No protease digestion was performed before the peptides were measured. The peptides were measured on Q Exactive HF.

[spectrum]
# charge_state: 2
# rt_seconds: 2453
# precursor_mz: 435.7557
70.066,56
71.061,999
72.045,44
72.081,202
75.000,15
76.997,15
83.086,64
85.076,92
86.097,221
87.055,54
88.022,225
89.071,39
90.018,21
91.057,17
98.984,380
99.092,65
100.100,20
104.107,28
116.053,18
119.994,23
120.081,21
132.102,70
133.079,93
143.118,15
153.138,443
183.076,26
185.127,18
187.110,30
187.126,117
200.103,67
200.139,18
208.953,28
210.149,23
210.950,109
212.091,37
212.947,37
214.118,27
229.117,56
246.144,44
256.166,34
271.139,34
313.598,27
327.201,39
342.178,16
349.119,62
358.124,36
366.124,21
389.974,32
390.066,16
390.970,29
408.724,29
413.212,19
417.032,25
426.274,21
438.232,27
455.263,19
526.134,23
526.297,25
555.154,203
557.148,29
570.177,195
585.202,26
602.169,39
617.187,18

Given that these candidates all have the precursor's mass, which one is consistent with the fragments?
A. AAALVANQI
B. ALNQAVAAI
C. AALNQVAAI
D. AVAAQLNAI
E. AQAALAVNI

E; AQAALAVNI. Matched ions (b and y): 4 for A, 2 for B, 2 for C, 1 for D and 7 for E.

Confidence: 99%
Marked peaks: 72.081 (V immonium) | 86.097 (L/I immonium) | 87.055 (N immonium) | 132.102 (y1) | 183.076 (b2-NH3) | 200.103 (b2) | 229.117 (y2-NH3) | 246.144 (y2) | 271.139 (b3) | 327.201 (y3-H2O) | 342.178 (b4) | 438.232 (b5-NH3) | 455.263 (b5) | 526.297 (b6)